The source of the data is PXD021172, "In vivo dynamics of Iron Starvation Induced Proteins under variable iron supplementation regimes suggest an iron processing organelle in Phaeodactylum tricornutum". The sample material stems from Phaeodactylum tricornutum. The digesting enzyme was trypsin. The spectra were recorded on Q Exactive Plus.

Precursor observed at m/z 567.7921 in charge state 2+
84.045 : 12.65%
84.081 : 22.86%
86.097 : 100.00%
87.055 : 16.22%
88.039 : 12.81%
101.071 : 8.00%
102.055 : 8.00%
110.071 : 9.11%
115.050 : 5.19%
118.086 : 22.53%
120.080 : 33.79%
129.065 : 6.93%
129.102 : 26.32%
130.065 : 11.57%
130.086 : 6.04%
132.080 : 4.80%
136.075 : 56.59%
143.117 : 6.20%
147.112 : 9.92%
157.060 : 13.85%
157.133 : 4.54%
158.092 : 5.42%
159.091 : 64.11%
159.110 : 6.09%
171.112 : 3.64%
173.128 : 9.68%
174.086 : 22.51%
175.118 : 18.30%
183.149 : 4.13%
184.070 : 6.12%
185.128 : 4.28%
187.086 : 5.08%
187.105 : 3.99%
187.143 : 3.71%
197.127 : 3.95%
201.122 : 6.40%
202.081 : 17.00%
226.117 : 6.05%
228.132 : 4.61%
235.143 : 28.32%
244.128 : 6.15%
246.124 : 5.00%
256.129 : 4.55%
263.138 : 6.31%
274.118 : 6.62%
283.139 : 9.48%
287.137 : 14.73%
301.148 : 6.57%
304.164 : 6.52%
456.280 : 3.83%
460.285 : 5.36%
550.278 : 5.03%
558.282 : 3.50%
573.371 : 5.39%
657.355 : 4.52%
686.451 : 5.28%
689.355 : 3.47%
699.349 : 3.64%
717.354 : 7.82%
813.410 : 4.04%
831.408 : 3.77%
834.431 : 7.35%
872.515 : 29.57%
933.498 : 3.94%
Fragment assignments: 118.086: y1; 304.164: y2; 834.431: y7; 933.498: y8; 202.081: b2; 301.148: b3; 657.355: b6; 831.408: b8; 184.070: b2-H2O; 283.139: b3-H2O; 813.410: b8-H2O; 87.055: a1; 174.086: a2; 456.280: internal-VDKL; 84.081: imm. K-NH3; 86.097: imm. L/I; 88.039: imm. D; 159.091: imm. W
Hits:
* NSVDKLSSWV, very strong
Modified residues: none
Calculated mass: 1133.5717 Da
Precursor mass error: -1.8 ppm
Intensity explained: 43%
Bonds covered: 5 of 9
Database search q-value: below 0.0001
Source protein: Acyltransferase 3 domain-containing protein (PTTT1_LOCUS52966, A0A8J9TNS5)
Position in protein: 275-284
Species: Phaeodactylum tricornutum
Observed mass: 1133.570 Da